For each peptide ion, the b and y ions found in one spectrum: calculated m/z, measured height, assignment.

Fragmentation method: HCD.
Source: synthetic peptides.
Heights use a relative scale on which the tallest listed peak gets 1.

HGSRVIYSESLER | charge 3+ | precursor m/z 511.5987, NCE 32
175.119:0.176 y1
195.088:0.055 b2
219.614:0.065 b4++
252.642:0.003 y4++
269.148:0.045 b5++
282.120:0.004 b3
304.162:0.022 y2
325.690:0.121 b6++
360.680:0.003 y6++
407.222:0.087 b7++
417.246:0.030 y3
438.221:0.009 b4
442.211:0.010 y7++
450.738:0.056 b8++
504.278:0.171 y4
515.259:0.092 b9++
537.289:0.020 b5
558.775:0.113 b10++
615.317:0.031 b11++
626.338:0.010 y10++
633.320:0.106 y5
650.373:0.060 b6
669.854:0.111 y11++
679.839:0.025 b12++
698.365:1.000 y12++
720.352:0.183 y6
813.437:0.018 b7
883.416:0.108 y7
900.469:0.007 b8
996.500:0.024 y8
1029.511:0.009 b9
1095.568:0.018 y9
1116.543:0.011 b10

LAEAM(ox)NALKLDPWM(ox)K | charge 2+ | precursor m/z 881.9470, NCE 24
147.113:0.040 y1
185.128:0.028 b2
294.148:0.111 y2
314.171:0.038 b3
385.208:0.034 b4
480.228:0.029 y3
532.244:0.013 b5
577.280:1.000 y4
646.286:0.023 b6
689.846:0.046 y11++
692.307:0.091 y5
717.324:0.075 b7
725.365:0.136 y12++
735.376:0.019 b13++
789.886:0.140 y13++
805.391:0.092 y6
808.894:0.068 b14++
825.405:0.031 y14++
830.408:0.068 b8
933.486:0.097 y7
958.503:0.039 b9
1046.570:0.054 y8
1071.587:0.072 b10
1117.607:0.034 y9
1186.614:0.847 b11
1231.650:0.048 y10
1283.666:0.017 b12
1378.686:0.030 y11
1449.723:0.016 y12
1469.746:0.049 b13

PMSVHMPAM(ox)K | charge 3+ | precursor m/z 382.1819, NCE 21
147.113:0.153 y1
229.101:0.052 b2
231.623:0.160 y4++
276.634:0.795 b5++
294.148:0.058 y2
297.143:0.115 y5++
316.133:0.099 b3
342.154:0.341 b6++
365.185:0.051 y3
365.672:0.158 y6++
415.201:0.126 b4
415.207:0.126 y7++
426.199:0.083 b8++
458.723:0.285 y8++
462.238:1.000 y4
524.243:0.507 y9++
552.260:0.598 b5
593.279:0.166 y5
683.300:0.054 b6
730.337:0.046 y6
851.390:0.023 b8

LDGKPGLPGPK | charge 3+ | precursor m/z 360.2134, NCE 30
147.113:0.031 y1
199.624:0.085 y4++
229.118:0.044 b2
244.166:0.078 y2
301.187:0.063 y3
333.203:0.155 y7++
397.250:0.052 y8++
398.240:0.383 y4
418.237:0.011 b9++
425.761:0.056 y9++
483.274:0.329 y10++
511.324:0.019 y5
568.345:0.066 y6
665.398:1.000 y7
681.393:0.021 b7

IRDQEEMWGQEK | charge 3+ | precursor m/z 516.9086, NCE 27
147.113:0.047 y1
257.143:0.019 b4++
270.192:0.048 b2
276.155:0.066 y2
321.664:0.092 b5++
324.161:0.126 y5++
385.219:0.057 b3
386.185:0.147 b6++
389.681:0.069 y6++
404.214:0.028 y3
451.705:0.018 b7++
461.235:0.724 y4
513.278:0.161 b4
544.745:0.045 b8++
573.256:0.006 b9++
642.321:0.345 b5
647.315:1.000 y5
718.317:0.027 y11++
771.363:0.761 b6
778.355:0.433 y6
902.404:0.416 b7
907.398:0.094 y7

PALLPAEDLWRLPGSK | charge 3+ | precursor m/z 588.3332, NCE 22
169.097:0.209 b2
282.181:0.257 b3
388.219:0.024 y4
395.265:0.224 b4
478.787:0.047 y8++
536.301:0.019 y9++
636.341:0.017 y11++
684.867:1.000 y12++
688.390:0.016 b12++
741.409:0.215 y13++
797.951:0.500 y14++
807.425:0.027 b8
833.470:0.184 y15++

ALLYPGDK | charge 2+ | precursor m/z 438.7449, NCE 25
147.113:0.011 y1
185.128:0.502 b2
208.611:0.006 y4++
262.140:0.020 y2
290.142:0.007 y5++
298.213:0.135 b3
319.161:0.031 y3
346.684:0.026 y6++
403.226:0.040 y7++
416.214:0.943 y4
461.276:0.008 b4
579.277:0.495 y5
692.361:1.000 y6
805.445:0.035 y7